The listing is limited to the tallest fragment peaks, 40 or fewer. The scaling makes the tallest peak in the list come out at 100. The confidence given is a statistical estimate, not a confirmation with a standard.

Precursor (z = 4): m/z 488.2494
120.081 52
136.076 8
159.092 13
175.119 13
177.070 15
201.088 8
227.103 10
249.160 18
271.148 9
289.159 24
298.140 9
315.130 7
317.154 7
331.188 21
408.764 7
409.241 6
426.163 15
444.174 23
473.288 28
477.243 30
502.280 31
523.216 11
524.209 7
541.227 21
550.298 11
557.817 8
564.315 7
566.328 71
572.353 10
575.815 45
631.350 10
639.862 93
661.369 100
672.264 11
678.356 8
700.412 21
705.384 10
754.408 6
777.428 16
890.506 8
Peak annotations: [(408.764, "y6++"), (473.288, "y7++"), (566.328, "y8++"), (639.862, "y9++"), (705.384, "y10++"), (315.130, "b3+"), (444.174, "b4+"), (541.227, "b5+"), (672.264, "b6+"), (557.817, "y8-NH3++"), (631.350, "y9-NH3++"), (426.163, "b4-H2O+"), (523.216, "b5-H2O+"), (201.088, "int(AE)"), (227.103, "int(EP)"), (298.140, "int(AEP)"), (120.081, "immonium F"), (159.092, "immonium W")]
Top candidate: QDAEPMFWEIMRLRK
Probability correct: 99%
Calculated monoisotopic mass: 1948.9652 Da | Mass error: +1.7 ppm | Protein: Guanine nucleotide exchange factor for Rab-3A (RAB3IL1, Q8TBN0) | Protein positions: 354-368 | Measured neutral mass: 1948.968 Da

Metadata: Source species: Homo sapiens. Proteins were cut into peptides with trypsin. For these spectra the fragmentation method was HCD.